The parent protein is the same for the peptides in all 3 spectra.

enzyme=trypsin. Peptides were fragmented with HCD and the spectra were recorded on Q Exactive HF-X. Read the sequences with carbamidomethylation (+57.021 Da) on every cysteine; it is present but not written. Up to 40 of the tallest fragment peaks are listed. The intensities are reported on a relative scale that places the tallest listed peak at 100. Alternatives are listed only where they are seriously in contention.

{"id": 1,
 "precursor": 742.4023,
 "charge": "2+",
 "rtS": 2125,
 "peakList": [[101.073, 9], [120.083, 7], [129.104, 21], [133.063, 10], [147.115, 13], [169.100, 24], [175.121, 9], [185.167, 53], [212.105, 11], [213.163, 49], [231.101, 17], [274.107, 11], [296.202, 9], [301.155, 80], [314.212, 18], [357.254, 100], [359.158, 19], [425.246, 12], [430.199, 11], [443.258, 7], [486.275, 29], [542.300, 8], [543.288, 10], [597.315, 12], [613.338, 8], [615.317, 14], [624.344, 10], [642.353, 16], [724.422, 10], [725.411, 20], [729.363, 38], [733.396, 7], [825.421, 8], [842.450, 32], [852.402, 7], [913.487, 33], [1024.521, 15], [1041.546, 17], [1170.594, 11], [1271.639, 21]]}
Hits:
  VLTEQALNEGKPAN: 99%
Assignments: immonium Q = 101.073, y1 = 133.063, internal PA = 169.100, a2 = 185.167, b2 = 213.163, internal TE = 231.101, b3-H2O = 296.202, y3 = 301.155, b3 = 314.212, internal TEQ = 359.158, b4-H2O = 425.246, internal TEQA = 430.199, b4 = 443.258, y5 = 486.275, y6 = 615.317, b6-H2O = 624.344, b6 = 642.353, y7 = 729.363, precursor-H2O(2+) = 733.396, y8-NH3 = 825.421, y8 = 842.450, y9 = 913.487, y10-NH3 = 1024.521, y10 = 1041.546, y11 = 1170.594, y12 = 1271.639

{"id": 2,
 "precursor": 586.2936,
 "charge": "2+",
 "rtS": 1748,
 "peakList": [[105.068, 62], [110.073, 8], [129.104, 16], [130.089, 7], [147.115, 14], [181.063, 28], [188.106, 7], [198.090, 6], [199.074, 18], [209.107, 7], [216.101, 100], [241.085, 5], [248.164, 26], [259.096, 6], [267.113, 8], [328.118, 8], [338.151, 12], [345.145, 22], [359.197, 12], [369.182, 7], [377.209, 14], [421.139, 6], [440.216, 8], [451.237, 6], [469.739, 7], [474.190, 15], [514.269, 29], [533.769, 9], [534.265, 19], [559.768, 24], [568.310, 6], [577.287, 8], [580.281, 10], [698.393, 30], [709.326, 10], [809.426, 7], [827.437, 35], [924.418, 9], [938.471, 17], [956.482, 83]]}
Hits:
  SQEEIAHETK: 99%
Assignments: immonium H = 110.073, y1-H2O = 129.104, y1-NH3 = 130.089, y1 = 147.115, a2 = 188.106, b2-H2O = 198.090, b2-NH3 = 199.074, internal AH = 209.107, b2 = 216.101, internal EE-H2O = 241.085, y2 = 248.164, internal EE = 259.096, internal HE = 267.113, b3-NH3 = 328.118, internal AHE = 338.151, b3 = 345.145, y3-H2O = 359.197, y3 = 377.209, internal EIAH = 451.237, y8-H2O(2+) = 469.739, b4 = 474.190, y4 = 514.269, y9-H2O(2+) = 533.769, y9-NH3(2+) = 534.265, precursor-H2O(2+) = 577.287, y6 = 698.393, y7-H2O = 809.426, y7 = 827.437, b8 = 924.418, y8-H2O = 938.471, y8 = 956.482

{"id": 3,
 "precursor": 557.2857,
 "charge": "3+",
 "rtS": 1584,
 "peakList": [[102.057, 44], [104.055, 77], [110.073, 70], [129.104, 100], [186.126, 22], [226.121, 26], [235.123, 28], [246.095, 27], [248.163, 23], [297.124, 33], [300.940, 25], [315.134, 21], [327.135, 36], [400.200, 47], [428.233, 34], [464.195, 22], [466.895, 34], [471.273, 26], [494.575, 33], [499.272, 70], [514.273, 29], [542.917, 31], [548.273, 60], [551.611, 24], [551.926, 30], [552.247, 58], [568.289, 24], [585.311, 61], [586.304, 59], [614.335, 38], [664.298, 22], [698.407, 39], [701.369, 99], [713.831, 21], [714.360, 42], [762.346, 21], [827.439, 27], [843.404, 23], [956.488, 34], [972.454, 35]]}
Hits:
  RDQVSQEEIAHETK: 99%
Assignments: immonium E = 102.057, immonium H = 110.073, y1-H2O = 129.104, y2 = 248.163, b3 = 400.200, a4 = 471.273, b4 = 499.272, y4 = 514.273, precursor-NH3(3+) = 551.611, b5-H2O = 568.289, y5 = 585.311, b5 = 586.304, y6 = 698.407, b6 = 714.360, y7 = 827.439, b7 = 843.404, y8 = 956.488, b8 = 972.454

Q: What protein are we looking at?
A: Elongation factor Ts (tsf, A0AAW8RBL8, Carnobacterium divergens).

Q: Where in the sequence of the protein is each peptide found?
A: RDQVSQEEIAHETK (194-207), SQEEIAHETK (198-207), VLTEQALNEGKPAN (208-221).

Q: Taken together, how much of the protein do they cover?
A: Coverage by residue: 28 of 293 (10%).